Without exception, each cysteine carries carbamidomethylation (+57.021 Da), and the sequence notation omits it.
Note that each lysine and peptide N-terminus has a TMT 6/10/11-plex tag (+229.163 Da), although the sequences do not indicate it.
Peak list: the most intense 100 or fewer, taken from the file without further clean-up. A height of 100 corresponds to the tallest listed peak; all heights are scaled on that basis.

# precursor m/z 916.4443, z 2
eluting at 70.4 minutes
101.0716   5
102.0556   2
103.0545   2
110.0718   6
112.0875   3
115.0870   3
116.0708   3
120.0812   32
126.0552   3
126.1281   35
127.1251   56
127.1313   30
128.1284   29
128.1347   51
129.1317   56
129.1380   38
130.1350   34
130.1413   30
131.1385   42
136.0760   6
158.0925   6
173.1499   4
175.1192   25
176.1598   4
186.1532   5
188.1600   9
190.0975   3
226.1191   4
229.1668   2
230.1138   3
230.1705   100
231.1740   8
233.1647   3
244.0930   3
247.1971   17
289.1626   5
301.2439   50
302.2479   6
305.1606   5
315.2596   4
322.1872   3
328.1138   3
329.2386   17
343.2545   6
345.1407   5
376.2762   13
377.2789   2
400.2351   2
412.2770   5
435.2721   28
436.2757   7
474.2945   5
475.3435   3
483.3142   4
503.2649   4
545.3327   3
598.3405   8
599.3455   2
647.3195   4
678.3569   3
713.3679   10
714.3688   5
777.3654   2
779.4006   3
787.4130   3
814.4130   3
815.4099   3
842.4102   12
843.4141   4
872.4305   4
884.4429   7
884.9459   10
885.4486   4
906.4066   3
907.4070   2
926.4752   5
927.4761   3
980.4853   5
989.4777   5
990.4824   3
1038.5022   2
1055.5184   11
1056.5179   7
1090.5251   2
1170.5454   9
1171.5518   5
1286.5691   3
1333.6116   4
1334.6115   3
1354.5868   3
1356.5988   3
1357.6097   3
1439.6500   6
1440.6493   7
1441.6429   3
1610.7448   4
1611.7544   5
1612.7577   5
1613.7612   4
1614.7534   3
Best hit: VM[+15.9949]ADDEFTQDLFR
Match probability: 0.99
Mods: oxidation on M2 | Precursor mass error: +4.3 ppm | Intensity explained: 83% | Backbone bonds with an ion: 10 of 12 | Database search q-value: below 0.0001 | Protein match: Ryanodine receptor 1 (Ryr1, E9PZQ0) | Measured neutral mass: 1830.874 Da | Order taken from the database: A3-D4, Q9-D10
Marked peaks: y1 = 175.1192, y2 = 322.1872, y3 = 435.2721, y5 = 678.3569, y6 = 779.4006, y7 = 926.4752, y8 = 1055.5184, y9 = 1170.5454, y11 = 1356.5988, b1 = 329.2386, b5 = 777.3654, b6 = 906.4066, y1-NH3 = 158.0925, y2-NH3 = 305.1606, y12-CH4SO = 1439.6500, b2-CH4SO = 412.2770, b3-CH4SO = 483.3142, b4-CH4SO = 598.3405, b5-CH4SO = 713.3679, b6-CH4SO = 842.4102, b7-CH4SO = 989.4777, b8-CH4SO = 1090.5251, b10-CH4SO = 1333.6116, a1 = 301.2439, parent-CH4SO²⁺ = 884.4429, internal TQD = 345.1407, Imm-Q = 101.0716, Imm-E = 102.0556, Imm-R-NH3 = 112.0875, Imm-F = 120.0812, whole tag = 230.1705, reporter = 126.1281, reporter = 127.1251, reporter = 127.1313, reporter = 128.1284, reporter = 128.1347, reporter = 129.1317, reporter = 129.1380, reporter = 130.1350, reporter = 130.1413, reporter = 131.1385, whole tag iso1 = 231.1740, a1 iso1 = 302.2479, y3 iso1 = 436.2757, b4-CH4SO iso1 = 599.3455, b5-CH4SO iso1 = 714.3688, b6-CH4SO iso1 = 843.4141, parent-CH4SO²⁺ iso1 = 884.9459, parent-CH4SO²⁺ iso2 = 885.4486, b6 iso1 = 907.4070, y7 iso1 = 927.4761, b7-CH4SO iso1 = 990.4824, y8 iso1 = 1056.5179, y9 iso1 = 1171.5518, b10-CH4SO iso1 = 1334.6115, y11 iso1 = 1357.6097, y12-CH4SO iso1 = 1440.6493, y12-CH4SO iso2 = 1441.6429

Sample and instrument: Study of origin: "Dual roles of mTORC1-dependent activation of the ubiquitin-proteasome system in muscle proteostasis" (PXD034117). Organism(s): Mus musculus. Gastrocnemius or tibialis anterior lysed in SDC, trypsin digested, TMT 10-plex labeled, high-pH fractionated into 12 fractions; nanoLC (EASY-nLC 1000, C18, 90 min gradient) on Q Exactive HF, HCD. Proteins were subjected to digestion with trypsin. The mass spectrometer used for acquisition was Q Exactive HF.